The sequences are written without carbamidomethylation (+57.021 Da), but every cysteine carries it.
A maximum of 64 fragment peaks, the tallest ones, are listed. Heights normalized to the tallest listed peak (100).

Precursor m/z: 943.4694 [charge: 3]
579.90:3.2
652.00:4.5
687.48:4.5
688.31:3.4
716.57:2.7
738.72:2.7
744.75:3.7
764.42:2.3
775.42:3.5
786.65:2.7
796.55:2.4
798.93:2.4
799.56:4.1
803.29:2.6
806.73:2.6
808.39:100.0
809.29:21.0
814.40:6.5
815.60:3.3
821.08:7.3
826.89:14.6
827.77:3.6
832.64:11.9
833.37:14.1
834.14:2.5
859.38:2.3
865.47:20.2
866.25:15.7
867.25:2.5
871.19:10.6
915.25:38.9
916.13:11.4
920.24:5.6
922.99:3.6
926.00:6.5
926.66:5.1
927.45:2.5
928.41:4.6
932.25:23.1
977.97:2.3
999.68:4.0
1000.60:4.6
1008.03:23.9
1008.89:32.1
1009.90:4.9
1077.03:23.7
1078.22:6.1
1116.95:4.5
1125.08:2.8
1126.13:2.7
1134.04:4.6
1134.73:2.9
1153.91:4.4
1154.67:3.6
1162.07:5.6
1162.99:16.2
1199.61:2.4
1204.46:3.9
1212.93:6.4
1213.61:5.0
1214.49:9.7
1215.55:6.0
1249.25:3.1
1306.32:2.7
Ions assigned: 687.48 [y14^2], 808.39 [y17^2 +GAI], 865.47 [y18^2 +D], 915.25 [y19^2 +V], 1008.03 [y20^2 +W], 1077.03 [y21^2 +H], 832.64 [y25^3], 871.19 [y26^3 +D], 814.40 [b8], 1214.49 [b11 +WVD], 815.60 [b8+i], 1215.55 [b11+i]
Leading candidate: AFDATGNHWVDGAIAGSGGTARPIMISR [90%]
Elemental formula: C122H190N38O38S | Calculated mass: 2827.3824 Da | Protein match: Probable sugar-binding periplasmic protein (E0H31_02405, A0A8G2J6P3) | Location: 47-74 | Precursor neutral mass: 2827.386 Da

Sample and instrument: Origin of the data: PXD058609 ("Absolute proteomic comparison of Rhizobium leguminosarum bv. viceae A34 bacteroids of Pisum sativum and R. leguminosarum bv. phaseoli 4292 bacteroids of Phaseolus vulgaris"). Recorded for this sample: material: root nodule bacteroids. Cleavage enzyme: trypsin. The peptide ions were fragmented by CID; the mass spectrometer was LTQ Orbitrap. MS2 resolution: low (0.5 m/z tolerance).